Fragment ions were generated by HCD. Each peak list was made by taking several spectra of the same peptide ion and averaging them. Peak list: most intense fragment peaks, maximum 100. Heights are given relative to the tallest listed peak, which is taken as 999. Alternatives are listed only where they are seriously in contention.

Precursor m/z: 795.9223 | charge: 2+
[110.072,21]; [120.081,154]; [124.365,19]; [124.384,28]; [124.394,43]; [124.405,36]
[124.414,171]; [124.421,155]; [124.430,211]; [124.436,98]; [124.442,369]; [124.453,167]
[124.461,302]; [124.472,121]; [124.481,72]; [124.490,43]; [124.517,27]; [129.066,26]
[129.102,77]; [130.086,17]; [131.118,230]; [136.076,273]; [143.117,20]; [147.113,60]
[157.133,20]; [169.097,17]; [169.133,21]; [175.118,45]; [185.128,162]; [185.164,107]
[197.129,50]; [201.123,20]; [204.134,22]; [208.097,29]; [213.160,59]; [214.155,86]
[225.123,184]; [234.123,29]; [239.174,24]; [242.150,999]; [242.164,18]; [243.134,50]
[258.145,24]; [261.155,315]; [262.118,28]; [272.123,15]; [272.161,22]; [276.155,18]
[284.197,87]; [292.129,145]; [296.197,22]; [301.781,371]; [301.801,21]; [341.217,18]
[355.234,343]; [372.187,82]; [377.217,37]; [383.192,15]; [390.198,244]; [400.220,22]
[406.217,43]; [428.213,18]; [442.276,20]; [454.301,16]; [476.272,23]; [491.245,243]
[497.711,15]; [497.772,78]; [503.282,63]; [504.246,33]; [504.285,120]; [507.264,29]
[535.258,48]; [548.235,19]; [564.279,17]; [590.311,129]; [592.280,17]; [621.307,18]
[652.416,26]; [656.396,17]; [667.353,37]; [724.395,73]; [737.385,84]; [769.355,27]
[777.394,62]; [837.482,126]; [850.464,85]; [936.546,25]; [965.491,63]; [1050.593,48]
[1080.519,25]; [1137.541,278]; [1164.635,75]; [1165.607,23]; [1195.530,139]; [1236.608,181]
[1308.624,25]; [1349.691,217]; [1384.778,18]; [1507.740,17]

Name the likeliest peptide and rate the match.
IQLVGDDLFVTNT[+27.9949]K (firm, 99%)

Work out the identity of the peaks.
mz,ion
120.081,imm F
129.102,y1-H2O
130.086,y1-NH3
147.113,y1
214.155,a2
225.123,b2-NH3
242.150,b2
258.145,y2-H2O
272.123,internal-VGD
276.155,y2
341.217,internal-QLV
355.234,b3
372.187,y3-H2O
390.198,y3
454.301,b4
491.245,y4
590.311,y5
737.385,y6
850.464,y7
965.491,y8
1080.519,y9
1137.541,y10
1236.608,y11
1349.691,y12

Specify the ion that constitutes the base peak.
Identity of m/z 242.150: b2 - the first 2 residues (IQ), charge 1+.

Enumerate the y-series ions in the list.
y1, y2, y3, y4, y5, y6, y7, y8, y9, y10, y11 and y12.